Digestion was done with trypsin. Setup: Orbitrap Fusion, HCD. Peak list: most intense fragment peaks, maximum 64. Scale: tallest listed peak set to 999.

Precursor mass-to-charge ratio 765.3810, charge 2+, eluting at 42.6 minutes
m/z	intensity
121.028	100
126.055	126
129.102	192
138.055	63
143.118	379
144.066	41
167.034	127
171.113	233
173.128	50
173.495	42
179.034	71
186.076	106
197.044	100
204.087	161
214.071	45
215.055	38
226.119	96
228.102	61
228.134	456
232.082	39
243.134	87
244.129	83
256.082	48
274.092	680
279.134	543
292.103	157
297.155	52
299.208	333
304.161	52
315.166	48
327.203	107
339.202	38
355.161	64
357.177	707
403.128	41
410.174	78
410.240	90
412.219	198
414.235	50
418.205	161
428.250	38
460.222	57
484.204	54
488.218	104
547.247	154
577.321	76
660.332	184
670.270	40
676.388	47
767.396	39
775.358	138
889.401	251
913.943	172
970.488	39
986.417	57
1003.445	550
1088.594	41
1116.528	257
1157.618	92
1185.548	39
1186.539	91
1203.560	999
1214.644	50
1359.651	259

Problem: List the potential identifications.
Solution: AVGVSLNNDLENRE (very strong, 99%)

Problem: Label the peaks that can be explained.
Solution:
y2: 304.161
y3: 418.205
y4: 547.247
y5: 660.332
y6: 775.358
y7: 889.401
y8: 1003.445
y9: 1116.528
y10: 1203.560
y12: 1359.651
b2: 171.113
b3: 228.134
b4: 327.203
b5: 414.235
y8-NH3: 986.417
y10-H2O: 1185.548
y10-NH3: 1186.539
a2: 143.118
a4: 299.208
int. GVS-H2O: 226.119
int. LE: 243.134
int. GVS: 244.129
int. SLN-H2O: 297.155
int. SLN: 315.166
int. LEN: 357.177